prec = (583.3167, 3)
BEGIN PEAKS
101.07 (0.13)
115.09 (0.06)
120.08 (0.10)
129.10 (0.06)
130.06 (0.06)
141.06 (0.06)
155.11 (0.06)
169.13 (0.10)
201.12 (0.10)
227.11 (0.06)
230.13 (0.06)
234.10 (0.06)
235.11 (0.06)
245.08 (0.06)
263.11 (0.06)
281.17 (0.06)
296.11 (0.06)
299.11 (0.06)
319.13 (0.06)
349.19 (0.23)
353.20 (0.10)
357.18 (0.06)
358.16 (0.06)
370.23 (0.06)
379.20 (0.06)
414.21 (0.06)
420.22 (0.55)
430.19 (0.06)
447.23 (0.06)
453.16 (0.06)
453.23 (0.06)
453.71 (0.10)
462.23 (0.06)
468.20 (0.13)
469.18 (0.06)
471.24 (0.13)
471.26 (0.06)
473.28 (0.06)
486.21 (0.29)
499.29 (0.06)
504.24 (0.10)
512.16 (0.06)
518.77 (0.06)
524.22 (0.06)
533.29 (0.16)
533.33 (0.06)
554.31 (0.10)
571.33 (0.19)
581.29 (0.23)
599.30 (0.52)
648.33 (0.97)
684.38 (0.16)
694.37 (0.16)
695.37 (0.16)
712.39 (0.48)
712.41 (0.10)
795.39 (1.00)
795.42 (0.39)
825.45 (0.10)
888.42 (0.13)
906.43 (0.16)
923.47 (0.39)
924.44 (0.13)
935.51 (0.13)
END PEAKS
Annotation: 795.39 y7, 648.33 y6, 420.22 y4, 599.30 b5, 712.39 b6, 923.47 y8, 486.21 b4, 349.19 y3, 581.29 b5-18, 533.29 y5, 694.37 b6-18, 695.37 b6-17, 906.43 y8-17, 468.20 b4-18, 935.51 b8-18, 120.08 immonium F, 504.24 int. LQFD, 245.08 int. ED, 358.16 int. IED, 453.23 y8-18^2+, 462.23 y8^2+, 518.77 y9^2+
Top hit: QIEDILLQFDLASSR (prob. 99%)
Calculated monoisotopic mass: 1746.9152 Da; Share of listed intensity explained: 62%; Cleavages seen: 9 of 14; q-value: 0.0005; Observed mass: 1746.928 Da; Order not fixed by the main ion series: Q1-D4, S13-R15

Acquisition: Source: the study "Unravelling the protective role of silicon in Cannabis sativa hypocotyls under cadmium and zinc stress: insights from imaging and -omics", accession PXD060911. The biological material was derived from Cannabis sativa. Proteins were subjected to digestion with trypsin. Mass spectrometer TripleTOF 6600, fragmentation CID.